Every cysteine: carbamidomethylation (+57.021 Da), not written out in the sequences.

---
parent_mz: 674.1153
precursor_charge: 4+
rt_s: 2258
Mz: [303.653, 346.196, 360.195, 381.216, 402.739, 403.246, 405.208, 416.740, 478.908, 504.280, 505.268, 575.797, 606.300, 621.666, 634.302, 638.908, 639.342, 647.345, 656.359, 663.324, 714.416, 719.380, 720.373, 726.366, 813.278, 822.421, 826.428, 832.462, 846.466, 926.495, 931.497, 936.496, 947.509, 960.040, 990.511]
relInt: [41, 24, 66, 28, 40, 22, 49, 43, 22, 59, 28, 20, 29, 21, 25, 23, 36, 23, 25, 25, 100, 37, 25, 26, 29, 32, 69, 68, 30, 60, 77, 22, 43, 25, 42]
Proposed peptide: AGKPHDLLPLSGLTHMVPDPLVTER 90%
Mods: none | Formula: C120H197N33O35S | Precursor error: -1.8 ppm | Explained intensity: 59% | Bonds covered: 10 of 24 | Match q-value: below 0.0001 | Observed mass: 2692.432 Da | Residues the ladder does not order: G2-D6, P9-L10, S11-T14, H15-V17, P18-D19, P20-L21, T23-R25
Annotated peaks:
- b6^2, 303.653
- b7^2, 360.195
- y3, 405.208
- b8^2, 416.740
- y4, 504.280
- b6, 606.300
- y11^2, 647.345
- y24^4, 656.359
- y6, 714.416
- b7, 719.380
- y15^2, 826.428
- b8, 832.462
- y8, 926.495
- y17^2, 931.497
- b19^2, 990.511

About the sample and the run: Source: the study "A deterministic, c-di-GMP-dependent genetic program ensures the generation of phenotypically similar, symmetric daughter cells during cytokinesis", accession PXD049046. Species sampled: Myxococcus xanthus. Proteolysis was carried out with trypsin. MS instrument: Orbitrap Exploris 480 | fragmentation: HCD.